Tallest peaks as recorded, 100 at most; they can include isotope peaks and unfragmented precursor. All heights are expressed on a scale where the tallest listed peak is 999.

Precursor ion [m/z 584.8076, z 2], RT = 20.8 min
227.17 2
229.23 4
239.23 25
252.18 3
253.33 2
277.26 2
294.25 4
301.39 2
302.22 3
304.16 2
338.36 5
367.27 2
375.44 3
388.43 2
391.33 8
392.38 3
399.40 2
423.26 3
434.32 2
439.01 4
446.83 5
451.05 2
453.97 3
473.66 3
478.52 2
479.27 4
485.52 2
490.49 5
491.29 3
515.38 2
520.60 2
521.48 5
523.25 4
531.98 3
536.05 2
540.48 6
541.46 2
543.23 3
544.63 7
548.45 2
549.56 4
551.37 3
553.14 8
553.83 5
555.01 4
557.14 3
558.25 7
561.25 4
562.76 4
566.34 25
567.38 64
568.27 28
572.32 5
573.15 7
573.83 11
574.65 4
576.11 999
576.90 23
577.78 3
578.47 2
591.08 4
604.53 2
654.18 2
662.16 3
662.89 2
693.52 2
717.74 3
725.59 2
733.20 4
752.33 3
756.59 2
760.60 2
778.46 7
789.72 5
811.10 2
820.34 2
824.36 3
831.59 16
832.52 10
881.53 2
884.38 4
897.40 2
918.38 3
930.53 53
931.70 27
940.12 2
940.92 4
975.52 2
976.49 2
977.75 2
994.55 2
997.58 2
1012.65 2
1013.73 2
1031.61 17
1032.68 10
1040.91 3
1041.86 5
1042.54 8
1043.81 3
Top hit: HTVNNIVSER (prob. 90%)
Modifications: none
Bond coverage: 2 of 9
Residues whose order the peaks leave open: H1-T2, V3-N5, I6-R10
Ions assigned: 576.11 precursor-18^2+, 930.53 y8, 931.70 y8 isotope, 239.23 b2, 566.34 b5

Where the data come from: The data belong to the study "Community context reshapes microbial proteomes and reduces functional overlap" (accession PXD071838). The protease used was trypsin. Fragmentation = CID. Fragments were measured at unit resolution, so match them within 0.5 m/z.